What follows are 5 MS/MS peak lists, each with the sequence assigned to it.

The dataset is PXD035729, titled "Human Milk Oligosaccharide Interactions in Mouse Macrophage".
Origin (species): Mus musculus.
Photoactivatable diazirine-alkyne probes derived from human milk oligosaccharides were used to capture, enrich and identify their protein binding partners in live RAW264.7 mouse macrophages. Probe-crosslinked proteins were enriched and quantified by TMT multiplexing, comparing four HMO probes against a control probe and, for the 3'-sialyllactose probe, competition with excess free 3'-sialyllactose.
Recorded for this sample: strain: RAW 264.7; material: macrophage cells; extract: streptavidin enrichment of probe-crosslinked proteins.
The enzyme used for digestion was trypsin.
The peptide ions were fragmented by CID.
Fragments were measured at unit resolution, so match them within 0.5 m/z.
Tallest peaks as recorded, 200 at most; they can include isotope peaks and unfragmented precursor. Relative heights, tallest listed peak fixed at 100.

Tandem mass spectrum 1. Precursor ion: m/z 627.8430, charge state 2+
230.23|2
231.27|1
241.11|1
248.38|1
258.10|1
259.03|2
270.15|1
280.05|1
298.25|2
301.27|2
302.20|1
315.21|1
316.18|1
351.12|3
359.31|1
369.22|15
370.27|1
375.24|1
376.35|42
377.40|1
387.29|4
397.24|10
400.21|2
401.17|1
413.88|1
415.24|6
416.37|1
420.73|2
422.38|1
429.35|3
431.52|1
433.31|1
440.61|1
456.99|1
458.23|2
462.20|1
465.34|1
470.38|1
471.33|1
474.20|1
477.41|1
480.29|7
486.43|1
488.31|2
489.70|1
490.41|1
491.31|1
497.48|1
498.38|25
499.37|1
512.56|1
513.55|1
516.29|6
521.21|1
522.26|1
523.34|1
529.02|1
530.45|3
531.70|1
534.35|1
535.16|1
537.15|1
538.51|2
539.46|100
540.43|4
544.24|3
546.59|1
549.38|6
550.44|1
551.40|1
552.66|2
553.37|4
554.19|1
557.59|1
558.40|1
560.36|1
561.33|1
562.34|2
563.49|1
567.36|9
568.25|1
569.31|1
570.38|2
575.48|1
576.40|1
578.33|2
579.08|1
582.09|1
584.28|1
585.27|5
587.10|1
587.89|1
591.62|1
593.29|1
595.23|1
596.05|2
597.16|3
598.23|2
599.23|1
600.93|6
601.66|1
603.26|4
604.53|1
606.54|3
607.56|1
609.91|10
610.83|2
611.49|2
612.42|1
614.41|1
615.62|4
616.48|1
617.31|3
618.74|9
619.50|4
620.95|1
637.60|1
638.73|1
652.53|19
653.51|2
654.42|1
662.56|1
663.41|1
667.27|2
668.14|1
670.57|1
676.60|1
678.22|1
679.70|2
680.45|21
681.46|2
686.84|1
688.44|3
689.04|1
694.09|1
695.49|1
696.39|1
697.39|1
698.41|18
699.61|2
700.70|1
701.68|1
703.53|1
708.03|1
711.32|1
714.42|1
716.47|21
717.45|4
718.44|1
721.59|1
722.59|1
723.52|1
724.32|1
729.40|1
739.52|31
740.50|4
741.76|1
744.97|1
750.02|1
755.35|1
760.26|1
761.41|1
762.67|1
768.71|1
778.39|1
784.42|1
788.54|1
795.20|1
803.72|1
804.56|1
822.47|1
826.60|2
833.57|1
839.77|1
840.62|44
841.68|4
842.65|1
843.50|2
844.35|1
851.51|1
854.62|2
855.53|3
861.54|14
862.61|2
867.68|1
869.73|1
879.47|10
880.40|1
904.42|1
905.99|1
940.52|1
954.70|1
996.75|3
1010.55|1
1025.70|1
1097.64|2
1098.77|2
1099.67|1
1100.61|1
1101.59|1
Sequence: EEGVTSLYK[+229.1629]
Conf.: firm, 99%
Formula: C53[13C]4H92N11[15N]O19
From protein: Mitochondrial carnitine/acylcarnitine carrier protein (Slc25a20, Q9Z2Z6)
Peak annotations: 376.35 [y1], 539.46 [y2], 652.53 [y3], 739.52 [y4], 840.62 [y5], 996.75 [y7], 415.24 [b4], 516.29 [b5], 603.26 [b6], 716.47 [b7], 879.47 [b8], 397.24 [b4-H2O], 498.38 [b5-H2O], 585.27 [b6-H2O], 698.41 [b7-H2O], 861.54 [b8-H2O], 387.29 [a4], 688.44 [a7], 618.74 [precursor-H2O 2+], 377.40 [y1 M+1], 416.37 [b4 M+1], 499.37 [b5-H2O M+1], 540.43 [y2 M+1], 653.51 [y3 M+1], 699.61 [b7-H2O M+1], 717.45 [b7 M+1], 740.50 [y4 M+1], 841.68 [y5 M+1], 862.61 [b8-H2O M+1], 880.40 [b8 M+1]

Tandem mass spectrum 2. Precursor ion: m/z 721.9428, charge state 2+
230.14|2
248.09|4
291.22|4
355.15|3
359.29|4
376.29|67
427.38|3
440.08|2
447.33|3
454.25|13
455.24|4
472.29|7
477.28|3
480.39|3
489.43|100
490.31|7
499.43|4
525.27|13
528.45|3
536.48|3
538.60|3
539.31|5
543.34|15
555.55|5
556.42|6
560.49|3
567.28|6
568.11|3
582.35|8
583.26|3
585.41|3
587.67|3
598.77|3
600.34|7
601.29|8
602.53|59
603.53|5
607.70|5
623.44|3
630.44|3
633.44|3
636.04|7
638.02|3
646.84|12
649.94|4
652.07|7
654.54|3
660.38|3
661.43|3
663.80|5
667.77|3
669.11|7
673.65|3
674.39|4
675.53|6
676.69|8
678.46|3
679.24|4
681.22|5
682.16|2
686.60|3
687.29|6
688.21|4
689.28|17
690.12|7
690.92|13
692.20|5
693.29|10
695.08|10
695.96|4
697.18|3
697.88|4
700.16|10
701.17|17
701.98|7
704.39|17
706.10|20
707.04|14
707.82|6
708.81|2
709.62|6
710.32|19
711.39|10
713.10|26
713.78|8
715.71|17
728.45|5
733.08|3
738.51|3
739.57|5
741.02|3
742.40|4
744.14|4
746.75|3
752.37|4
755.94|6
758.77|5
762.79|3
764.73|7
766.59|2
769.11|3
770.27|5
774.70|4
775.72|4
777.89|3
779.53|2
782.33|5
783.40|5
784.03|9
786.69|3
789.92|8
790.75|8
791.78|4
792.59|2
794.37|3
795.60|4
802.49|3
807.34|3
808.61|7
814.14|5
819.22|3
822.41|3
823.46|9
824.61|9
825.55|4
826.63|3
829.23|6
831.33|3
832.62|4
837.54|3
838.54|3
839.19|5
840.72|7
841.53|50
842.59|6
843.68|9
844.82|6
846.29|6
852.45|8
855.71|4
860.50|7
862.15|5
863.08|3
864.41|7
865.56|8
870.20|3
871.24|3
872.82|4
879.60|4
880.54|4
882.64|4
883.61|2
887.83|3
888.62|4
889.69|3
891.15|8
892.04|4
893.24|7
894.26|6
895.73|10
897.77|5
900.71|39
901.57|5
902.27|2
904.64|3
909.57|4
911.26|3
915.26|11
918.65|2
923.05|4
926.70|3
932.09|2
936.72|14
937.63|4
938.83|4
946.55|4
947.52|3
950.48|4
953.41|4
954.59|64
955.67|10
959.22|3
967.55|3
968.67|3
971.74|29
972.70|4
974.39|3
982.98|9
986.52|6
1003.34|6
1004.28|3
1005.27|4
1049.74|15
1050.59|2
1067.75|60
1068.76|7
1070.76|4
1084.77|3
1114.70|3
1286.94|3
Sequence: TAAEVAGQLIIK[+229.1629]
Conf.: firm, 99%
Formula: C62[13C]4H116N15[15N]O19
From protein: Transferrin receptor protein 1 (Tfrc, Q62351)
Peak annotations: 376.29 [y1], 489.43 [y2], 602.53 [y3], 715.71 [y4], 843.68 [y5], 900.71 [y6], 971.74 [y7], 1070.76 [y8], 472.29 [b5], 543.34 [b6], 600.34 [b7], 728.45 [b8], 841.53 [b9], 954.59 [b10], 1067.75 [b11], 454.25 [b5-H2O], 525.27 [b6-H2O], 582.35 [b7-H2O], 823.46 [b9-H2O], 1049.74 [b11-H2O], 713.10 [precursor-H2O 2+], 455.24 [b5-H2O M+1], 490.31 [y2 M+1], 583.26 [b7-H2O M+1], 603.53 [y3 M+1], 842.59 [b9 M+1], 844.82 [y5 M+1], 901.57 [y6 M+1], 955.67 [b10 M+1], 972.70 [y7 M+1], 1068.76 [b11 M+1]

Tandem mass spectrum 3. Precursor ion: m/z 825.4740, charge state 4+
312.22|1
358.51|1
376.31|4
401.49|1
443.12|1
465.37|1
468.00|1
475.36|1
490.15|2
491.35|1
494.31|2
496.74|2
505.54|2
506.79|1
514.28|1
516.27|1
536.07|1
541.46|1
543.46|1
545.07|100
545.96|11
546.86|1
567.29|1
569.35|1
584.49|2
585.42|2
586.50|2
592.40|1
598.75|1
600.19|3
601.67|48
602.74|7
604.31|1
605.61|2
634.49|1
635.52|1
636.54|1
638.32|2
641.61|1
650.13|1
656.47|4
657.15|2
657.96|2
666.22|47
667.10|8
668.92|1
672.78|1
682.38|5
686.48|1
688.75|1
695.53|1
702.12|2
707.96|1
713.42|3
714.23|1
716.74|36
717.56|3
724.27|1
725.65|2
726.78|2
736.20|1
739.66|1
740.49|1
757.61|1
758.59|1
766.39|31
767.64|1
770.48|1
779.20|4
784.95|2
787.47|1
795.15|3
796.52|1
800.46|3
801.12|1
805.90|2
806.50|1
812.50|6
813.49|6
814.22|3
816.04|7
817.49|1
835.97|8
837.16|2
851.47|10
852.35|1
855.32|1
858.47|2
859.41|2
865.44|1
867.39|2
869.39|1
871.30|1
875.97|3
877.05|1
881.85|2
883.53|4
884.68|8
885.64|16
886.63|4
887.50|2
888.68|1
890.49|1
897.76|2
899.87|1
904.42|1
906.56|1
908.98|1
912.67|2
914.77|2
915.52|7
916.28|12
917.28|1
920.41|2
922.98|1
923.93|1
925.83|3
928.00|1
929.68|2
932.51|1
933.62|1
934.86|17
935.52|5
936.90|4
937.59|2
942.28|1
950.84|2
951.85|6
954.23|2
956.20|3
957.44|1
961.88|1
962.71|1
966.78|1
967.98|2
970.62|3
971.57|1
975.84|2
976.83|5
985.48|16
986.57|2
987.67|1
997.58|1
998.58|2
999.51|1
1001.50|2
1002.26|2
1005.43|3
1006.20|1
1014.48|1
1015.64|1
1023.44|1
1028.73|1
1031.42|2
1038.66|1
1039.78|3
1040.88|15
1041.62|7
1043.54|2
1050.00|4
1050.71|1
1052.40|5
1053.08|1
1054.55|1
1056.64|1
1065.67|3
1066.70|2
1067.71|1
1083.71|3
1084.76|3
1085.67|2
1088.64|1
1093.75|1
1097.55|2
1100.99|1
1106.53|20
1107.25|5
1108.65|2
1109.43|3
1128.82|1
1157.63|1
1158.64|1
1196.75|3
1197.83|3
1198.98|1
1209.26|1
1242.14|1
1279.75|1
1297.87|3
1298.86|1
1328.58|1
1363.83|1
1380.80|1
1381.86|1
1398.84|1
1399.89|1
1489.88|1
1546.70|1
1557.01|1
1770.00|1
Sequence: TALLDAAGVASLLTTAEAVVTEIPK[+229.1629]EEK[+229.1629]
Conf.: firm, 99%
Formula: C141[13C]8H254N32[15N]2O48
From protein: 60 kDa heat shock protein, mitochondrial (Hspd1, P63038)
Peak annotations: 376.31 [y1], 545.07 [y5 2+], 601.67 [y6 2+], 666.22 [y7 2+], 716.74 [y8 2+], 766.39 [y9 2+], 851.47 [y11 2+], 915.52 [y12 2+], 1052.40 [y15 2+], 1108.65 [y16 2+], 656.47 [b7], 713.42 [b8], 812.50 [b9], 883.53 [b10], 970.62 [b11], 1083.71 [b12], 1196.75 [b13], 1297.87 [b14], 884.68 [b19 2+], 934.86 [b20 2+], 985.48 [b21 2+], 1106.53 [b23 2+], 1065.67 [b12-H2O], 1040.88 [b22-H2O 2+], 714.23 [b8 M+1], 971.57 [b11 M+1], 1066.70 [b12-H2O M+1], 1298.86 [b14 M+1]

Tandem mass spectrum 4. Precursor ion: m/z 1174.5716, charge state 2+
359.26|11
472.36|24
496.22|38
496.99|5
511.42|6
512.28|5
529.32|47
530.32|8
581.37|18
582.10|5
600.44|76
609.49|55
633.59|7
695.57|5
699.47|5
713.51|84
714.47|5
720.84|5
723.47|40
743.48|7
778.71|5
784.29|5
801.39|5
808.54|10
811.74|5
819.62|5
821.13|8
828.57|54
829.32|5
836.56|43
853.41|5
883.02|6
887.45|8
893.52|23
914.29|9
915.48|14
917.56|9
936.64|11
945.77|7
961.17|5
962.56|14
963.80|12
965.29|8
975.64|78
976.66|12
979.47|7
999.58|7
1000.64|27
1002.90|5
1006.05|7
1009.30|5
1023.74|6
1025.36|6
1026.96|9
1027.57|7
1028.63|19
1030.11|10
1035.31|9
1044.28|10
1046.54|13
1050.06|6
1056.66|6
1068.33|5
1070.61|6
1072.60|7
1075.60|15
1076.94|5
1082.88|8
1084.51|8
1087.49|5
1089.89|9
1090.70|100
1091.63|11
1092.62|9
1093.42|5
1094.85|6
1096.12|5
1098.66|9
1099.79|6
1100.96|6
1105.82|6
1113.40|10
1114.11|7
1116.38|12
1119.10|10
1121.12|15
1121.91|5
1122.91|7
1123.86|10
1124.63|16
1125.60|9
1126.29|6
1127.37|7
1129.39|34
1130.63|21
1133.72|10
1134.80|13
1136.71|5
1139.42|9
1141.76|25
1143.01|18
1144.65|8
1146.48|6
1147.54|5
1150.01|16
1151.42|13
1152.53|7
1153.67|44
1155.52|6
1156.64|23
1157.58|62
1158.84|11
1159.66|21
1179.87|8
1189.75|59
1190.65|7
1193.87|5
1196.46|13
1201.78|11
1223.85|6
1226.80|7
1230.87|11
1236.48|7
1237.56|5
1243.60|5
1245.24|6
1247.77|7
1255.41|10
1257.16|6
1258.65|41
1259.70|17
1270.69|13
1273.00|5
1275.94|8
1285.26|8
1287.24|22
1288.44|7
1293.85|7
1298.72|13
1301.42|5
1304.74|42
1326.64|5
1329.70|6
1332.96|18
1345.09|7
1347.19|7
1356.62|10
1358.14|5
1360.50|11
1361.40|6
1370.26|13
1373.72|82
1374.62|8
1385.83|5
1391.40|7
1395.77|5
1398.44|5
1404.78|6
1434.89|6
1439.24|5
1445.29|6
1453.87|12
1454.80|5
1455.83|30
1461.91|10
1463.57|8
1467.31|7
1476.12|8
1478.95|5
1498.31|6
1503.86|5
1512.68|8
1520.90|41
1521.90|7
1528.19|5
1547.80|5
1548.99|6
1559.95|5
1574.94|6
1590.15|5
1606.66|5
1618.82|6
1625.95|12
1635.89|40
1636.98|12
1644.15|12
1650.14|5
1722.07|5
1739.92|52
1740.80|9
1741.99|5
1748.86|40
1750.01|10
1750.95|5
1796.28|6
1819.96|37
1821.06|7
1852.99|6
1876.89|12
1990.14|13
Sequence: [+229.1629]-EHINLGC[+47.9847]DVDFDIAGPSIR
Conf.: good, 90%
Formula: C97[13C]4H159N26[15N]O35S
From protein: Non-selective voltage-gated ion channel VDAC1 (Vdac1, Q60932)
Peak annotations: 472.36 [y4], 529.32 [y5], 600.44 [y6], 713.51 [y7], 828.57 [y8], 975.64 [y9], 1090.70 [y10], 1189.75 [y11], 1304.74 [y12], 1455.83 [y13], 1512.68 [y14], 1625.95 [y15], 1739.92 [y16], 1852.99 [y17], 1990.14 [y18], 359.26 [b1], 496.22 [b2], 609.49 [b3], 723.47 [b4], 836.56 [b5], 893.52 [b6], 1159.66 [b8], 1258.65 [b9], 1373.72 [b10], 1520.90 [b11], 1635.89 [b12], 1748.86 [b13], 1819.96 [b14], 1876.89 [b15], 511.42 [y5-H2O], 1072.60 [y10-H2O], 819.62 [b5-NH3], 1027.57 [b7-NH3], 1356.62 [b10-NH3], 1503.86 [b11-NH3], 1618.82 [b12-NH3], 581.37 [a3], 808.54 [a5], 530.32 [y5 M+1], 714.47 [y7 M+1], 976.66 [y9 M+1], 1091.63 [y10 M+1], 1190.65 [y11 M+1], 1259.70 [b9 M+1], 1374.62 [b10 M+1], 1521.90 [b11 M+1], 1636.98 [b12 M+1], 1740.80 [y16 M+1], 1750.01 [b13 M+1], 1821.06 [b14 M+1]

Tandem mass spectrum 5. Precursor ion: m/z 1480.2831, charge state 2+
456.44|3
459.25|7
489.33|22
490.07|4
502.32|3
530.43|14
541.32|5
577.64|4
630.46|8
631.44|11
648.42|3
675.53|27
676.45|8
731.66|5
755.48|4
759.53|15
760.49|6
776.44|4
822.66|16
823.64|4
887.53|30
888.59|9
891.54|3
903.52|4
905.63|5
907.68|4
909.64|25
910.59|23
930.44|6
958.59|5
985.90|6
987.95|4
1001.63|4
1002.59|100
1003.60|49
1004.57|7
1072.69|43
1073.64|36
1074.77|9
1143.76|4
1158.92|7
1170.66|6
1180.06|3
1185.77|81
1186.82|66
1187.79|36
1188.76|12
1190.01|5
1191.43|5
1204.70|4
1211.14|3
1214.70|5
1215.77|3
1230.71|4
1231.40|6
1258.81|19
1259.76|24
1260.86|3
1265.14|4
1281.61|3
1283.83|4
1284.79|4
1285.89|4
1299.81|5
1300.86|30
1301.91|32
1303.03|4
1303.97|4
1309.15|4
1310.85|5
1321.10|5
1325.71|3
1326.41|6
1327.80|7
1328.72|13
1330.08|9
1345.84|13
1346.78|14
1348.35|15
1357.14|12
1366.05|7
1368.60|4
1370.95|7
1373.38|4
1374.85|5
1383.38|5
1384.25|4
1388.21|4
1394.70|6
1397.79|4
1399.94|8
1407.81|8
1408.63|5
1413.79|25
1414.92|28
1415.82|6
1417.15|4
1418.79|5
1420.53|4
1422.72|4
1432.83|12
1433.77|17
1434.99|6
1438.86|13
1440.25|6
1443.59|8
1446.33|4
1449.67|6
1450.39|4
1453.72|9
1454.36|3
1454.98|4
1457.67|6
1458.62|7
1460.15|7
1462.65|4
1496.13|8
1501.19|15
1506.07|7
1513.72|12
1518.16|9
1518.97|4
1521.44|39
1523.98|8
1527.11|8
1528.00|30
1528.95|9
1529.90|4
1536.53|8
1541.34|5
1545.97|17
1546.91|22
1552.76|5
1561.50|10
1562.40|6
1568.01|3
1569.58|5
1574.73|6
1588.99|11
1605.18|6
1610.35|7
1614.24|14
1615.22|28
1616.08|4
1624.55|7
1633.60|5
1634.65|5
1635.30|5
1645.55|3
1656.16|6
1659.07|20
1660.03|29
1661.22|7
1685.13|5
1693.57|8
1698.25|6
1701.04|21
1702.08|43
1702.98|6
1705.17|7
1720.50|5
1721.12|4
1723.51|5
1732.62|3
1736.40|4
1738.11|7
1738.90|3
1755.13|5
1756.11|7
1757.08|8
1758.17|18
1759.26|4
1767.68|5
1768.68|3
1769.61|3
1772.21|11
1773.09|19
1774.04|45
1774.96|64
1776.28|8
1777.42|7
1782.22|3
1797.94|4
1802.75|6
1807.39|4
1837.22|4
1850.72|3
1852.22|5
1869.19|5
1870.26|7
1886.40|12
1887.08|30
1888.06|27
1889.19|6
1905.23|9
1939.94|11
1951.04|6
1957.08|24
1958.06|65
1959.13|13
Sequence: [+229.1629]-ATGATQQDANASSLLDIYSFWLK[+229.1629] isolated at M+1
Conf.: good, 90%
Close rivals: [+229.1629]-ATGATQQDAN[+0.9840]ASSLLDIYSFWLK[+229.1629] (speculative, 5%)
A deamidated peptide is hard to tell from a heavier isotope of the unmodified one.
Formula: C128[13C]8H210N30[15N]2O41
From protein: EG331392 protein (Gm5124, B2RQA0)
Peak annotations (best match): 489.33 [y2], 675.53 [y3], 822.66 [y4], 909.64 [y5], 1072.69 [y6], 1185.77 [y7], 1300.86 [y8], 1413.79 [y9], 1527.11 [y10], 1701.04 [y12], 1772.21 [y13], 1957.08 [y15], 530.43 [b4], 631.44 [b5], 759.53 [b6], 887.53 [b7], 1002.59 [b8], 1258.81 [b11], 1345.84 [b12], 1432.83 [b13], 1545.97 [b14], 1659.07 [b15], 1774.04 [b16], 1887.08 [b17], 1170.66 [b10-NH3], 1327.80 [b12-H2O], 1328.72 [b12-NH3], 676.45 [y3 M+1], 760.49 [b6 M+1], 823.64 [y4 M+1], 888.59 [b7 M+1], 1003.60 [b8 M+1], 1186.82 [y7 M+1], 1888.06 [b17 M+1]